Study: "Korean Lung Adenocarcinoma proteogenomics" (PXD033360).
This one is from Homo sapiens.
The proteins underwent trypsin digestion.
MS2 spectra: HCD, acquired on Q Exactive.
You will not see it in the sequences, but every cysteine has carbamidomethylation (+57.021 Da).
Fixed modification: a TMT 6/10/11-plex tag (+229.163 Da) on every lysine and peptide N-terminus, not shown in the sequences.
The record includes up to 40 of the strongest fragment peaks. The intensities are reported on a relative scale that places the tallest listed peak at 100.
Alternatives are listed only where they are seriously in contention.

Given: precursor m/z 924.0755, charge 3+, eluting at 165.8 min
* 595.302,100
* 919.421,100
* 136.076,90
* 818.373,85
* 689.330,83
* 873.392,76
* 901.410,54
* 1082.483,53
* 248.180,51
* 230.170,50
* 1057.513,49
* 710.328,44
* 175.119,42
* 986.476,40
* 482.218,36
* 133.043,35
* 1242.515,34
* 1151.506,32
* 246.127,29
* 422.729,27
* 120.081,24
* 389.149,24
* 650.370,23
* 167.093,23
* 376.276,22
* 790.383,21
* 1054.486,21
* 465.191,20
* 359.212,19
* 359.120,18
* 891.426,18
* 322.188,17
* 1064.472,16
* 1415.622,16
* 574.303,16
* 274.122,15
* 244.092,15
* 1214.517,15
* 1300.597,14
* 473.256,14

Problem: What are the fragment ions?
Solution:
120.081	imm F
133.043	imm C(cam)
136.076	imm Y
175.119	y1
230.170	tag ion
244.092	int NE
246.127	int CI-CO
274.122	int CI
322.188	y2
359.120	int DNE
359.212	b1
389.149	int CID
465.191	y3-NH3
473.256	b2
482.218	y3
574.303	b3
595.302	y4
689.330	b4
710.328	y5
790.383	a5
818.373	b5
873.392	y6
891.426	a6
901.410	b6-H2O
919.421	b6
986.476	y7
1054.486	a7
1057.513	y8
1064.472	b7-H2O
1082.483	b7
1214.517	a8
1242.515	b8
1300.597	y10
1415.622	y11

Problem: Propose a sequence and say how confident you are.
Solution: ENTDETYCIDNEALYDICFR
Match confidence: secure

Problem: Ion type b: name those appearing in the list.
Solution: b1, b2, b3, b4, b5, b6, b7 and b8.

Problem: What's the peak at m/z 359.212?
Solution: m/z 359.212 corresponds to b1, i.e. the first residue (E), charge 1+.

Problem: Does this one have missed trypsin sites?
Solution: No missed sites.